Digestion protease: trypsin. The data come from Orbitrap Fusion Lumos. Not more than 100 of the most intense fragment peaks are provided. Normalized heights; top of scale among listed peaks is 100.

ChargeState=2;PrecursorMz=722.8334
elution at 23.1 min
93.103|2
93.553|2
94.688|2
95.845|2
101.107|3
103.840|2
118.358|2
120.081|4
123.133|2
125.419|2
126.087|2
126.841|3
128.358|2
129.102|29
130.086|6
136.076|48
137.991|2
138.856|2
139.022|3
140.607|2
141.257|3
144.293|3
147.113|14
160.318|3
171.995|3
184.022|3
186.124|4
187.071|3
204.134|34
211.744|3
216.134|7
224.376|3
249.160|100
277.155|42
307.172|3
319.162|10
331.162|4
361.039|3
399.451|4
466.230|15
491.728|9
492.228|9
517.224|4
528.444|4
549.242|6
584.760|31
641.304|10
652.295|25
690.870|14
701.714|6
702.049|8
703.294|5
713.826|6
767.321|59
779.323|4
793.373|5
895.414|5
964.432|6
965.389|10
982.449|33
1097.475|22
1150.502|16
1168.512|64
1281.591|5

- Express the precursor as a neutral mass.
  Neutral mass = 2 × (m/z − 1.00728) = 1443.652 Da.

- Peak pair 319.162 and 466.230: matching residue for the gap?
  They sit 147.068 apart, and that matches phenylalanine (F) (residue mass 147.068).

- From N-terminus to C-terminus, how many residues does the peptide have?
  The peptide is 13 residues long.

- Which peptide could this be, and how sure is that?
  YIADSKDGEFDGK
Probability: 99%

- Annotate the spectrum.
  y1 at 147.113 | y2 at 204.134 | y3 at 319.162 | y4 at 466.230 | y6 at 652.295 | y7 at 767.321 | y8 at 895.414 | y9 at 982.449 | y9^2 at 491.728 | y10 at 1097.475 | y10^2 at 549.242 | y11 at 1168.512 | y11^2 at 584.760 | y12 at 1281.591 | y12^2 at 641.304 | b2 at 277.155 | b7 at 793.373 | y1-H2O at 129.102 | y1-NH3 at 130.086 | y2-H2O at 186.124 | y9-H2O at 964.432 | y11-H2O at 1150.502 | b6-NH3^2 at 331.162 | a2 at 249.160 | precursor-H2O^2 at 713.826 | internal AD at 187.071 | internal SK at 216.134 | imm(K) at 101.107 | imm(F) at 120.081 | imm(Y) at 136.076 | y9^2+i at 492.228

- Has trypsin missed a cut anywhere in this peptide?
  1: after K6.

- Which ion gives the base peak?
  m/z 249.160 is identified as a2, representing the first 2 residues (YI), charge 1+, minus CO.

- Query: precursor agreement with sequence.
  Error +0.3 ppm vs. calculated m/z 722.8332.

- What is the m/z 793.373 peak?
  Peak at m/z 793.373, assigned b7: the first 7 residues (YIADSKD), charge 1+.